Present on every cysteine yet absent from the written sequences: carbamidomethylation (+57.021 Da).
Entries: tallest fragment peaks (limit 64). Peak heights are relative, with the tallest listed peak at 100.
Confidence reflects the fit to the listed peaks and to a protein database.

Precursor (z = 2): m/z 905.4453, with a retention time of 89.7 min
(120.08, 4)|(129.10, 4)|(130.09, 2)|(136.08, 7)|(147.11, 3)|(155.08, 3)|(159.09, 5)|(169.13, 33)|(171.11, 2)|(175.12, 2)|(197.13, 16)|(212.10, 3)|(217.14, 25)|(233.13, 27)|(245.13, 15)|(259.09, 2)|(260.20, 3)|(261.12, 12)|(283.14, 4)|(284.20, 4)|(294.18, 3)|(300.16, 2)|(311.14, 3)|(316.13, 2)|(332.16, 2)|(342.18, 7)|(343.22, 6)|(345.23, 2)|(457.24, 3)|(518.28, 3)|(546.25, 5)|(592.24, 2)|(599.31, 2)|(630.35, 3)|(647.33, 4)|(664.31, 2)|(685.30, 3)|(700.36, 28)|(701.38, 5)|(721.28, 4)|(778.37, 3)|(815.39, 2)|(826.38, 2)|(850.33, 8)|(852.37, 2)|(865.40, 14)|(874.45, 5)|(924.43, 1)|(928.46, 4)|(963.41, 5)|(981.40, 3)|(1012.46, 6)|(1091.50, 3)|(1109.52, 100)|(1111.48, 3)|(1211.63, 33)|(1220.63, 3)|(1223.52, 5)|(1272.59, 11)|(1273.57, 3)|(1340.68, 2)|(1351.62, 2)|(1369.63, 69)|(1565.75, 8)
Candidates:
* MIPVPYPFSMEEELK [high, 99%]
Modified residues: none
Molecular formula: C84H128N16O24S2
Error: +1.7 ppm
Explained intensity: 72%
Bond coverage: 12 of 14
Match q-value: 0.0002
Protein's organism: Apis mellifera
Stretches of unproven order: M1-I2
Assigned peaks:
mz,ion
120.08,immonium F
129.10,y_1-H2O
130.09,y_1-NH3
136.08,immonium Y
147.11,y_1
169.13,int. PV-CO
197.13,int. PV
217.14,a_2
233.13,int. PY-CO
245.13,b_2
259.09,int. EE
260.20,y_2
261.12,int. PY
294.18,int. PVP
332.16,int. PFS
342.18,b_3
457.24,int. PVPY
518.28,y_4
546.25,y_9-H2O++
592.24,int. PFSME
647.33,y_5
701.38,b_6
721.28,int. PFSMEE
778.37,y_6
865.40,y_7
1012.46,y_8
1091.50,y_9-H2O
1109.52,y_9
1272.59,y_10
1351.62,y_11-H2O
1369.63,y_11
1565.75,y_13
Apparently also in the isolation window: GLLWEPSVLDPEEGIR (2+), giving b_2 171.11, y_1 175.12, b_3 284.20, y_3 345.23, b_5 599.31, y_6 700.36, y_7 815.39, y_11 1211.63, y_12 1340.68

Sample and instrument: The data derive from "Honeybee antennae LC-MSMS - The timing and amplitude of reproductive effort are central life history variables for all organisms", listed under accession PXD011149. The sample under study is from Apis mellifera. Cleavage enzyme: trypsin. Data acquired on Q Exactive.